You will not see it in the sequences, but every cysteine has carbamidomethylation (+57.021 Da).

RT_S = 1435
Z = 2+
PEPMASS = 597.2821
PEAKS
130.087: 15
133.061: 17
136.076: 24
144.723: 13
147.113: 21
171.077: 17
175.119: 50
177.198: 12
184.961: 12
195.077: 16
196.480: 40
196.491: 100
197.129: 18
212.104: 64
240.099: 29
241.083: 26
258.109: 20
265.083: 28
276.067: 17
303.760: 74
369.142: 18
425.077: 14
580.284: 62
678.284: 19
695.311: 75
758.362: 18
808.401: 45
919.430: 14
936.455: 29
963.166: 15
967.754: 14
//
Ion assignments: 136.08 Imm-Y | 175.12 y1 | 240.10 b2-H2O | 241.08 b2-NH3 | 258.11 b2 | 369.14 b3-NH3 | 580.28 y4 | 678.28 y5-NH3 | 695.31 y5 | 808.40 y6 | 919.43 y7-NH3 | 936.46 y7
Candidate: QEQIDNQYR 0.99
Modifications: none | Formula: C49H76N16O19 | Error: +2.0 ppm | Bond coverage: 5 of 8 | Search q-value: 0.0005 | From protein: Spectrin alpha chain, non-erythrocytic 1 (SPTAN1, F6UPM7) | Protein positions: 1058-1066 | Protein's organism: Equus caballus | Observed mass: 1192.550 Da

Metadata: This one is from Equus caballus. Experimental condition: material: dental pulp of cheek tooth; extract: guanidine hydrochloride extract. Protease used: trypsin. The experiment used Q Exactive HF as its mass spectrometer.